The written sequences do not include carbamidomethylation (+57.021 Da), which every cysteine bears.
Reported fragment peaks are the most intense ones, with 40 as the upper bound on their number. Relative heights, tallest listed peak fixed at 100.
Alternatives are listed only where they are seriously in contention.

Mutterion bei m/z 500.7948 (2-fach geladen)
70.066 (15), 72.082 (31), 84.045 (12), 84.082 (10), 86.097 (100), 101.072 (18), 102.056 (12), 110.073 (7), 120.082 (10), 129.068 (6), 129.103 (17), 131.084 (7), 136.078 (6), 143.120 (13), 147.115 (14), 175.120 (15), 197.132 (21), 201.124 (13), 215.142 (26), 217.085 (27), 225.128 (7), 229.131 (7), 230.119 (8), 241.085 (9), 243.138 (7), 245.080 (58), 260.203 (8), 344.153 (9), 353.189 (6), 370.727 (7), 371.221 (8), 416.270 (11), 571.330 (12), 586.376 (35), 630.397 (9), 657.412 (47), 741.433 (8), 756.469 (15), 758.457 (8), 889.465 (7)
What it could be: unassigned
Neutral mass: 999.575 Da

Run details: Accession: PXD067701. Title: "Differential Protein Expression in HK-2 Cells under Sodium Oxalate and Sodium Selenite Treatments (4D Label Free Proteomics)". The sample under study is from Homo sapiens. Sample details: strain: HK-2; material: cells; treatment: sodium oxalate. The proteins underwent trypsin digestion. Fragment spectra were generated by HCD and measured on Q Exactive.